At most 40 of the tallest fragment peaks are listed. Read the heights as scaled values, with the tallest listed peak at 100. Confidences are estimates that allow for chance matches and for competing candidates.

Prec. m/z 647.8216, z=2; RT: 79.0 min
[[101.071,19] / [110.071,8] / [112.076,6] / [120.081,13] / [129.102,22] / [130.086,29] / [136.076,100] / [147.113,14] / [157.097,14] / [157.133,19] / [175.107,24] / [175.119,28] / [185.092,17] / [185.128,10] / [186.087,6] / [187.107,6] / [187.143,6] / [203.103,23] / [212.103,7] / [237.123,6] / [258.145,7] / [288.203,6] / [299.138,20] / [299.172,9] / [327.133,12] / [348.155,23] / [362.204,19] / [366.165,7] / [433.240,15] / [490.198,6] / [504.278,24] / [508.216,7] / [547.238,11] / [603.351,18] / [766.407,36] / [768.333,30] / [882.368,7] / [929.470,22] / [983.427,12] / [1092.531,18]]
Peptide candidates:
- TTYYYVAASQK	0.99
Precursor mass error: +3.5 ppm; Share of listed intensity explained: 69%; Cleavages seen: 8 of 10; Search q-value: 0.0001; Measured neutral mass: 1293.629 Da
Matched peaks: 147.113 is y1+, 362.204 is y3+, 433.240 is y4+, 504.278 is y5+, 603.351 is y6+, 766.407 is y7+, 929.470 is y8+, 1092.531 is y9+, 203.103 is b2+, 366.165 is b3+, 129.102 is y1-H2O+, 130.086 is y1-NH3+, 258.145 is y2-NH3+, 185.092 is b2-H2O+, 348.155 is b3-H2O+, 175.107 is a2+, 299.138 is int. YY-CO, 327.133 is int. YY, 490.198 is int. YYY, 101.071 is imm(Q), 136.076 is imm(Y)

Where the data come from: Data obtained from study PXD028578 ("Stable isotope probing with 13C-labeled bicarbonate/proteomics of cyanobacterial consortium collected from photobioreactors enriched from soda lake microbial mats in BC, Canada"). Experimental condition: organism: cyanobacterial consortium (Candidatus Phormidium alkaliphilum with heterotrophic bacteria); material: cell pellet; treatment: 13C-bicarbonate (2% 13C); setting: stirred photobioreactor, 16:8 h light:dark. The digestion used trypsin. Spectra were recorded on Q Exactive using HCD fragmentation.